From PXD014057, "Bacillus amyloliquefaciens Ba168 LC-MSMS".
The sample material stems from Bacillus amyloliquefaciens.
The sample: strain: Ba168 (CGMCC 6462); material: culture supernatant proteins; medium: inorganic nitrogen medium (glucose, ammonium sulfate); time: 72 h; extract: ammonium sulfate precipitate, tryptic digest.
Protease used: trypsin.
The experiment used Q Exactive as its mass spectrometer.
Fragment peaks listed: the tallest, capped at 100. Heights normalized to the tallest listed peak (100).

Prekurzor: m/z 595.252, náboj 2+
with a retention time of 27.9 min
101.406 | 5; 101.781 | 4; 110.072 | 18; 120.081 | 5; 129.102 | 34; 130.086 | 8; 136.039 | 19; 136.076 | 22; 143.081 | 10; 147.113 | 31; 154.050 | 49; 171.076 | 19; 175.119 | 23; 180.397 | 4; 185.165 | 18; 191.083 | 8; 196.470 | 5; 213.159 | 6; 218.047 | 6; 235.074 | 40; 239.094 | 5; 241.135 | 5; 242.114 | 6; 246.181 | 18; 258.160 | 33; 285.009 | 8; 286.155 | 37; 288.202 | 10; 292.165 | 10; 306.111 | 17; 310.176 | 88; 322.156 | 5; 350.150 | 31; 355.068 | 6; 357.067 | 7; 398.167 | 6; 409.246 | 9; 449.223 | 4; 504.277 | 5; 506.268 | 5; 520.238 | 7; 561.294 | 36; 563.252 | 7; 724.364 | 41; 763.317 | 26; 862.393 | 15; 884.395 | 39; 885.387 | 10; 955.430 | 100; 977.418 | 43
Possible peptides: {"SM(ox)AC(cam)YGSELR": 0.99}
Mods: oxidation on M2 and carbamidomethylation on C4
Formula: C47H76N14O18S2
Theoretical neutral mass: 1188.4903 Da
Backbone bonds with an ion: 7 of 9
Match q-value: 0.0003
From protein: Acetylglucosaminylphosphatidylinositol deacetylase (BKP66_08830, A0AAP7TBR3)
Residues: 179-188
Observed mass: 1188.489 Da
Labelled peaks:
955.430  y8
724.364  y6
235.074  b2
884.395  y7
561.294  y5
175.119  y1
136.076  Y immonium
171.076  b2-64
306.111  b3
288.202  y2
563.252  p-64(2+)
242.114  b3-64
504.277  y4
Likely interfering peptide: VLDVNESEER (2+), giving b2 213.159, y4 520.238, y6 763.317, y7 862.393, y8 977.418